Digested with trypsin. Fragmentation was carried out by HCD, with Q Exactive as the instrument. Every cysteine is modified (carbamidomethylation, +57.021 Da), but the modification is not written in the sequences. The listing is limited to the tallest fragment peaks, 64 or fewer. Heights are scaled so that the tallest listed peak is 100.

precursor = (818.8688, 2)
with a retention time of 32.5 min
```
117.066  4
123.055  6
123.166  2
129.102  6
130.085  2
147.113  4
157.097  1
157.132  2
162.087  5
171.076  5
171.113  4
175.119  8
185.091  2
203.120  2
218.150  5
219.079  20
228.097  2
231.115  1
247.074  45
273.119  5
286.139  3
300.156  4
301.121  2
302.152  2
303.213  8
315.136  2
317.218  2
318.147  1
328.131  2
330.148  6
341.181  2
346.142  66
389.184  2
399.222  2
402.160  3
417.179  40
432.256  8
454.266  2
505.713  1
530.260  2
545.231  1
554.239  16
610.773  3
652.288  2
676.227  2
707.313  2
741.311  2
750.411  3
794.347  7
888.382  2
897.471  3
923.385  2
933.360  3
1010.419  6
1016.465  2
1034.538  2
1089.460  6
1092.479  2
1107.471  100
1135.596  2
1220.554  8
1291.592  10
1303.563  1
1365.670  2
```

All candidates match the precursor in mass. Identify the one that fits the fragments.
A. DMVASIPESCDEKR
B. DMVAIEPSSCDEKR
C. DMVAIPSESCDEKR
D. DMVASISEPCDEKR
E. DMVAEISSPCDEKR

C.

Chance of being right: 0.99
Identified fragments: {"internal-PS-CO": 157.097, "internal-VA": 171.113, "y(1)": 175.119, "internal-PS": 185.091, "internal-MV-CO": 203.120, "a(2)": 219.079, "internal-MV": 231.115, "b(2)": 247.074, "internal-MVA": 302.152, "y(2)": 303.213, "a(3)": 318.147, "b(3)-H2O": 328.131, "b(3)": 346.142, "a(4)": 389.184, "b(4)": 417.179, "y(3)": 432.256, "y(8)++": 505.713, "b(5)": 530.260, "y(9)-H2O++": 545.231, "y(9)++": 554.239, "internal-PSESCD": 676.227, "y(5)": 707.313, "y(6)": 794.347, "y(7)": 923.385, "y(8)": 1010.419, "y(9)-H2O": 1089.460, "y(9)": 1107.471, "y(10)": 1220.554, "y(11)": 1291.592}